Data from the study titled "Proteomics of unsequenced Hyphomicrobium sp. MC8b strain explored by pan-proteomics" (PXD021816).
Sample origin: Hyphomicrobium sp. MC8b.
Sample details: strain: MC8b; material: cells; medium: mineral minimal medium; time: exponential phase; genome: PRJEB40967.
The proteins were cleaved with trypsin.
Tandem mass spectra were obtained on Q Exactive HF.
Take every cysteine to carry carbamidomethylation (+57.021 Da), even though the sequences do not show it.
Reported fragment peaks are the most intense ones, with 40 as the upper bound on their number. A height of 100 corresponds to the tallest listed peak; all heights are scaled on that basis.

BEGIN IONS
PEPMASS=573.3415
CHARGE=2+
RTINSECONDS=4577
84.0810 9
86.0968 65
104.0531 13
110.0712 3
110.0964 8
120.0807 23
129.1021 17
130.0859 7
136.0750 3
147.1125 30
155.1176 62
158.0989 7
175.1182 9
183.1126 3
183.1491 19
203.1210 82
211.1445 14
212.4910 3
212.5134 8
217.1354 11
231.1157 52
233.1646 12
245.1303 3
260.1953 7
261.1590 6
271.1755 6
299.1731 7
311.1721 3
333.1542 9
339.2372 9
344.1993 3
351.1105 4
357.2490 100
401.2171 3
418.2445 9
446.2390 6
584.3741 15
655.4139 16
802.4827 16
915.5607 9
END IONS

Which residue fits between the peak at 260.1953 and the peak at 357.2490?
It works out to 97.0537, which fits proline (P) (residue mass 97.0528).

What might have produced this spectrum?
VMIFAGGIPLK, probability 99%

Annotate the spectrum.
[(147.11, "y1"), (260.20, "y2"), (357.25, "y3"), (584.37, "y6"), (655.41, "y7"), (802.48, "y8"), (915.56, "y9"), (231.12, "b2"), (344.20, "b3"), (129.10, "y1-H2O"), (130.09, "y1-NH3"), (339.24, "y3-H2O"), (203.12, "a2"), (183.15, "int IP-CO"), (211.14, "int IP"), (217.14, "int MI-CO"), (233.16, "int IF-CO"), (245.13, "int MI"), (261.16, "int IF"), (299.17, "int AGGI"), (333.15, "int FAGG"), (84.08, "immonium K-NH3"), (86.10, "immonium L/I"), (104.05, "immonium M"), (120.08, "immonium F")]